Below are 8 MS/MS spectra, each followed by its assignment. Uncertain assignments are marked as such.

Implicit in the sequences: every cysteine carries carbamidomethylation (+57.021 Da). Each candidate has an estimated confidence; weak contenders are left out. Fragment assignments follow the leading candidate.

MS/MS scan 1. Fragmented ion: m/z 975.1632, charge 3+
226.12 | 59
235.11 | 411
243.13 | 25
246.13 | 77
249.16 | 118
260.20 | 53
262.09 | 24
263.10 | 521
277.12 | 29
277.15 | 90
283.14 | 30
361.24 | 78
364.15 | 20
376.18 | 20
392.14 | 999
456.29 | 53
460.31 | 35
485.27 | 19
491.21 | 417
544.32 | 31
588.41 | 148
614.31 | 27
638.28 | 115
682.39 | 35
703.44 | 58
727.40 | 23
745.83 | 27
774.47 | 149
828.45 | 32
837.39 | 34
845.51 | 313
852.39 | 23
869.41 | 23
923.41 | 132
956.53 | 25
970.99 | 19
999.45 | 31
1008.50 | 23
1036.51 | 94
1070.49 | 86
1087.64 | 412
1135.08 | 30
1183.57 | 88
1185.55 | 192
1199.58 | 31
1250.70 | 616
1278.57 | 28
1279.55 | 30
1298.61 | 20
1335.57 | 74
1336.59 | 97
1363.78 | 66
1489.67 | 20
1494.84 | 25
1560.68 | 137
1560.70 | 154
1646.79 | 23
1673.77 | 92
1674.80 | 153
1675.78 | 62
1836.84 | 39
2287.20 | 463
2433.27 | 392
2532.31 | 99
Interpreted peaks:
| m/z | ion |
|---|---|
| 226.12 | int. PGA |
| 235.11 | a2 |
| 243.13 | int. IE |
| 249.16 | int. IY-CO |
| 260.20 | y2 |
| 263.10 | b2 |
| 277.12 | int. FE |
| 277.15 | int. IY |
| 283.14 | int. GPGA |
| 361.24 | y3 |
| 364.15 | a3 |
| 392.14 | b3 |
| 460.31 | y4 |
| 491.21 | b4 |
| 544.32 | y10^2 |
| 588.41 | y5 |
| 638.28 | b5 |
| 682.39 | y12^2 |
| 703.44 | y6 |
| 774.47 | y7 |
| 837.39 | b15^2 |
| 845.51 | y8 |
| 956.53 | y9-H2O |
| 1087.64 | y10 |
| 1135.08 | y21-NH3^2 |
| 1250.70 | y11 |
| 1278.57 | b10 |
| 1335.57 | b11 |
| 1363.78 | y12 |
| 1489.67 | b13 |
| 1560.70 | b14 |
| 1673.77 | b15 |
| 1836.84 | b16 |
| 2433.27 | y22 |
| 2532.31 | y23 |
Best candidate: DFEVFPEREEGPGAIYIEAADKVTLK (secure, 99%)
Modified residues: none | Error: +0.9 ppm | Protein's organism: Nitrososphaera viennensis

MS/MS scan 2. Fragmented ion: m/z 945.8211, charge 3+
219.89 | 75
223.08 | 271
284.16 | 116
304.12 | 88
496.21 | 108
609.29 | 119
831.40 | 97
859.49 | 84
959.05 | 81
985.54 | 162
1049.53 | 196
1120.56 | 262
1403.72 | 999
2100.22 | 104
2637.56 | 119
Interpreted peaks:
| m/z | ion |
|---|---|
| 284.16 | int. PSV |
| 496.21 | y4 |
| 609.29 | y5 |
| 1049.53 | y10 |
| 1120.56 | y11 |
| 1403.72 | y14 |
Best candidate: TTMSDSLLAASGIIAPSVAGQALALDSM[Oxidation]K (uncertain, 60%)

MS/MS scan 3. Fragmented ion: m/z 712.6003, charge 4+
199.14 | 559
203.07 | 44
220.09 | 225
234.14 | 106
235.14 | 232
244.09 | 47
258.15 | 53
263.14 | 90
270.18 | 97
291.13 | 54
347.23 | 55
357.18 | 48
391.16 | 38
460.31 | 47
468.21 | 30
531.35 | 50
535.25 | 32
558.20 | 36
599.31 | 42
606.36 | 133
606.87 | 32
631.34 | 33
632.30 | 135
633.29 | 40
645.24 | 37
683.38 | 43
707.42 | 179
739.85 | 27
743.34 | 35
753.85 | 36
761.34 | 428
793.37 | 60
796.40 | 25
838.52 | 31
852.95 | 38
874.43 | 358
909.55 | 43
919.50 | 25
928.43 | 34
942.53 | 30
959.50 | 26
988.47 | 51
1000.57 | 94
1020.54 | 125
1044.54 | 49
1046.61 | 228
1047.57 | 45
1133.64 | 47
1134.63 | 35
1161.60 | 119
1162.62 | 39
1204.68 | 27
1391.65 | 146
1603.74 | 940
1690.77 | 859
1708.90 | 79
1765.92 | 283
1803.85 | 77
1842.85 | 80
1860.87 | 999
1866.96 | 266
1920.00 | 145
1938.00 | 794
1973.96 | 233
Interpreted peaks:
| m/z | ion |
|---|---|
| 203.07 | int. DS |
| 244.09 | int. QD |
| 258.15 | y2-H2O |
| 357.18 | int. DAGI |
| 391.16 | b3 |
| 535.25 | y13^3 |
| 558.20 | int. PDTED |
| 632.30 | b6 |
| 645.24 | int. PDTEDS |
| 707.42 | y5 |
| 743.34 | b7-H2O |
| 753.85 | y12^2 |
| 761.34 | b7 |
| 793.37 | y13-H2O^2 |
| 874.43 | b8 |
| 959.50 | y7 |
| 1044.54 | b10 |
| 1391.65 | y11 |
| 1603.74 | y13 |
| 1690.77 | y14 |
| 1803.85 | y15 |
| 1842.85 | y16-H2O |
| 1860.87 | y16 |
| 1973.96 | y17 |
Best candidate: FQDAGIEIIGISPDTEDSHDKFREK (secure, 99%)
Modified residues: none | Error: -0.1 ppm | Protein's organism: Nitrososphaera viennensis

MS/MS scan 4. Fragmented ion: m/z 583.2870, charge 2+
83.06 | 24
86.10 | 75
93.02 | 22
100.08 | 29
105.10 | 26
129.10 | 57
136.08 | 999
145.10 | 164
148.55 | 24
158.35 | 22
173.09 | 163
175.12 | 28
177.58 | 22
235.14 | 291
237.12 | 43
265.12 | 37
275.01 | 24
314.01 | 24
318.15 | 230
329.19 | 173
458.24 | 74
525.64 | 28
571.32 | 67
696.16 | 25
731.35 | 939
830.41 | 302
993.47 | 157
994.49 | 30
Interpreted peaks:
| m/z | ion |
|---|---|
| 86.10 | imm(L/I) |
| 136.08 | imm(Y) |
| 145.10 | a2 |
| 173.09 | b2 |
| 175.12 | y1 |
| 237.12 | int. TY-CO |
| 265.12 | int. TY |
| 318.15 | b3-H2O |
| 329.19 | y3 |
| 458.24 | y4 |
| 571.32 | y5 |
| 731.35 | y6 |
| 830.41 | y7 |
| 993.47 | y8 |
Best candidate: ATYVCIEGPR (secure, 99%)
Modified residues: only the fixed ones | Error: -0.3 ppm | Protein's organism: Nitrososphaera viennensis

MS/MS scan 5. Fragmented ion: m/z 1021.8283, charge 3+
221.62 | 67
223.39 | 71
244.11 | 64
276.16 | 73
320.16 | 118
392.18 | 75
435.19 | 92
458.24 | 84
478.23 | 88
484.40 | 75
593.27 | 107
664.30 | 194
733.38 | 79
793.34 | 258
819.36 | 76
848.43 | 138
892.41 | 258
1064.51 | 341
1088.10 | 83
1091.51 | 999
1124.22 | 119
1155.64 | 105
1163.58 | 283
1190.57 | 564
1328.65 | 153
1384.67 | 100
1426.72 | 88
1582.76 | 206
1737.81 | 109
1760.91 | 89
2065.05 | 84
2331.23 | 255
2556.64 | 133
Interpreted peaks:
| m/z | ion |
|---|---|
| 276.16 | y2 |
| 320.16 | int. VYG |
| 392.18 | int. EVY |
| 435.19 | int. GVYD |
| 478.23 | y4 |
| 593.27 | y5 |
| 664.30 | y6 |
| 793.34 | y7 |
| 892.41 | y8 |
| 1064.51 | b9 |
| 1091.51 | y10 |
| 1163.58 | b10 |
| 1190.57 | y11 |
| 1737.81 | y16 |
Best candidate: MEGVKEVYQVYGVYDIVAQVEADAMEK (probable, 90%)
Modified residues: none | Error: +0.5 ppm | Protein's organism: Nitrososphaera viennensis

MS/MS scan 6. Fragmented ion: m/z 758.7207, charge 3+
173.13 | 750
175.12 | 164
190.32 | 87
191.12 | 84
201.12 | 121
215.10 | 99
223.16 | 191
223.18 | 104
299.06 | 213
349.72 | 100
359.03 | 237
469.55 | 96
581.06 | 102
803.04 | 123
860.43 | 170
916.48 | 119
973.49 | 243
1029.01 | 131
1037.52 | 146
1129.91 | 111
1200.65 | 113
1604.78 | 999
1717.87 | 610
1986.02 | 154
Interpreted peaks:
| m/z | ion |
|---|---|
| 173.13 | a2 |
| 175.12 | y1 |
| 201.12 | b2 |
| 973.49 | y17^2 |
| 1029.01 | y18-NH3^2 |
| 1037.52 | y18^2 |
| 1604.78 | y14 |
| 1717.87 | y15 |
Best candidate: SLQDLLTFAANIYGSGRYER (probable, 90%)
Modified residues: none | Error: -1.7 ppm | Protein's organism: Nitrososphaera viennensis

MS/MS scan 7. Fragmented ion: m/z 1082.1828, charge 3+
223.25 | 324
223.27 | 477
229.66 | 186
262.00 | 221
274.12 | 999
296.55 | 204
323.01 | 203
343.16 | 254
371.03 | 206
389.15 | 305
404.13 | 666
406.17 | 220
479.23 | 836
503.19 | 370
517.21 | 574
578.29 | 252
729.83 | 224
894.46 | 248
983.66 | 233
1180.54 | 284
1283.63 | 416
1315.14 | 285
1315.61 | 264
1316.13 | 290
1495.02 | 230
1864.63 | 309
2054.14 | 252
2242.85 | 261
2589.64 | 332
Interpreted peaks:
| m/z | ion |
|---|---|
| 274.12 | b2 |
| 343.16 | int. DQV |
| 389.15 | b3 |
| 404.13 | int. CDQ |
| 479.23 | y5 |
| 503.19 | int. CDQV |
| 517.21 | b4 |
| 578.29 | y6 |
| 1180.54 | y12 |
| 1315.14 | y25^2 |
Best candidate: ICDQVFALDDDIRYAGVIDDMGALVAGGM[Oxidation]K (uncertain, 60%)

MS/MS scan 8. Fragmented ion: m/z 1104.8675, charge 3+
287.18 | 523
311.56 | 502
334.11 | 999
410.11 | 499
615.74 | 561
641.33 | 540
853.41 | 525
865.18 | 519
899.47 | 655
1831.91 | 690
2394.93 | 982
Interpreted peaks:
| m/z | ion |
|---|---|
| 334.11 | b3 |
| 853.41 | b16-NH3^2 |
| 899.47 | y8 |
| 1831.91 | y16 |
Best candidate: AM[Oxidation]DPNSAGSQFFIVLKDSNFLDGQYTVFGK (uncertain, 60%)

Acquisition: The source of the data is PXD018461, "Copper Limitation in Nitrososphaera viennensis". Source organism: Nitrososphaera viennensis EN76. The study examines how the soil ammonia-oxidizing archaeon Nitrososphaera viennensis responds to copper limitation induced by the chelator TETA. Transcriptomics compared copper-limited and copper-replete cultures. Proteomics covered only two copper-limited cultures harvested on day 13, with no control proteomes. Digestion of the proteins employed trypsin. Instrument for these spectra: Q Exactive Plus. Processing: isotope clusters collapsed and converted to charge 1; other peaks left as measured.